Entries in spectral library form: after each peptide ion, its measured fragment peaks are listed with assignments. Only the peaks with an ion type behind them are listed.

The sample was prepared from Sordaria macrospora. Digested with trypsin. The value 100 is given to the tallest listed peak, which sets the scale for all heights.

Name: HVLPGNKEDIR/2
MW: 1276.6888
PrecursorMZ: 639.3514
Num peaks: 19
110.072 25 immonium H
175.119 5 y1
209.139 49 a2
237.135 52 b2
271.177 1 y2-NH3
288.203 48 y2
332.208 59 b3-H2O
350.219 17 b3
403.231 2 y3
464.747 9 y8^2
521.288 4 y9^2
641.291 10 int(PGNKED)
757.390 2 y6-NH3
831.437 8 y7
911.457 3 y8-NH3
928.481 100 y8
990.504 11 b9
1041.564 79 y9
1140.641 10 y10
Assignment confidence: secure